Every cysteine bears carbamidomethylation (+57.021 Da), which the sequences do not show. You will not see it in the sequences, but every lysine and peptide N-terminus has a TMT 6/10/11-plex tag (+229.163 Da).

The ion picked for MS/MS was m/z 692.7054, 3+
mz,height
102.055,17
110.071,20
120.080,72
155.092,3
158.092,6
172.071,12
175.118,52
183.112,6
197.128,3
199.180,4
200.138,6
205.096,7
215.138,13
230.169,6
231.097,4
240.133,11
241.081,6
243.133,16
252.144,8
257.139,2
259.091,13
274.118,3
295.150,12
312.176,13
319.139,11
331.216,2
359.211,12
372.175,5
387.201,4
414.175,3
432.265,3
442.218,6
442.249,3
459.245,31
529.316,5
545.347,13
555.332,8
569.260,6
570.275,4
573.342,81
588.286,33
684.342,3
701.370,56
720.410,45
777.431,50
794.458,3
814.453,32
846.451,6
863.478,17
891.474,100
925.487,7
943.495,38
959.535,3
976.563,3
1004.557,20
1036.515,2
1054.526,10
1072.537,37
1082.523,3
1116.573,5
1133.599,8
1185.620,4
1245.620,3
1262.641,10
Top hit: ETIFGNIEEILEFHR (0.99)
Modifications: only the fixed ones
Calculated monoisotopic mass: 2075.0890 Da
Mass error: +2.6 ppm
Matched intensity: 92%
Cleavages seen: 13 of 14
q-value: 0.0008
Species: Nematostella vectensis
Residues whose order the peaks leave open: T2-I3
Ions assigned:
175.118 → y1+
312.176 → y2+
459.245 → y3+
588.286 → y4+
701.370 → y5+
814.453 → y6+
943.495 → y7+
1072.537 → y8+
1185.620 → y9+
359.211 → b1+
573.342 → b3+
720.410 → b4+
777.431 → b5+
891.474 → b6+
1004.557 → b7+
1133.599 → b8+
1262.641 → b9+
158.092 → y1-NH3+
295.150 → y2-NH3+
442.218 → y3-NH3+
570.275 → y4-H2O+
684.342 → y5-NH3+
925.487 → y7-H2O+
1054.526 → y8-H2O+
442.249 → b2-H2O+
555.332 → b3-H2O+
1116.573 → b8-NH3+
1245.620 → b9-NH3+
331.216 → a1+
432.265 → a2+
545.347 → a3+
863.478 → a6+
976.563 → a7+
172.071 → internal GN
197.128 → internal TI-H2O
205.096 → internal FG
215.138 → internal TI
231.097 → internal EE-CO
241.081 → internal EE-H2O
243.133 → internal IE
259.091 → internal EE
319.139 → internal FGN
372.175 → internal IEE
414.175 → internal EFH
102.055 → E immonium
110.071 → H immonium
120.080 → F immonium
230.169 → intact tag

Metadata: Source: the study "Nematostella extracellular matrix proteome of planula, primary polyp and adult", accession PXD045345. organism=Nematostella vectensis. Conditions of this sample: material: decellularized mesoglea (extracellular matrix). The peptides come from proteins digested with trypsin. The instrument was Q Exactive.